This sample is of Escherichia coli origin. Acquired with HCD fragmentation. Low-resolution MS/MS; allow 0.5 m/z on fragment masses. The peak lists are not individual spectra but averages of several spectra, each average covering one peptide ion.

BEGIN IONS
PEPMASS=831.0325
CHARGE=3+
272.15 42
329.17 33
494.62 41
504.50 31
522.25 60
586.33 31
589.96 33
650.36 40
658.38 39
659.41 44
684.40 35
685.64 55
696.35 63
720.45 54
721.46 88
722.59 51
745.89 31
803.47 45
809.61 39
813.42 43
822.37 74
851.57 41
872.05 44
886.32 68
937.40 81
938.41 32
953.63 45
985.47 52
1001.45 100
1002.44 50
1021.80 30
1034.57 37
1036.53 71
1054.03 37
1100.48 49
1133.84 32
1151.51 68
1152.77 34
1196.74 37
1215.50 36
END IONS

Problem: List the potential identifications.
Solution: VDGLHYFSDNKDVDGDQTYM[Oxidation]R
Conf.: 99%

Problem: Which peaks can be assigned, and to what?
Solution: 586.33 is y4+, 886.32 is y7+, 1001.45 is y8+, 1100.48 is y9+, 1215.50 is y10+, 985.47 is y16++, 1054.03 is y17++, 1196.74 is y20++, 272.15 is b3+, 522.25 is b5+, 1034.57 is b9+, 696.35 is b12++, 745.89 is b13++, 803.47 is b14++, 953.63 is b17++, 1002.44 is y8+ iso1

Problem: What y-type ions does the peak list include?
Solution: y4, y7, y8, y9, y10, y16, y17 and y20.

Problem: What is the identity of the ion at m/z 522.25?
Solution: Ion b5+ is the peak at m/z 522.25: the first 5 residues (VDGLH), charge 1+.

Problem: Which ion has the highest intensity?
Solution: m/z 1001.45 represents y8+, namely the last 8 residues (DGDQTYMR), charge 1+.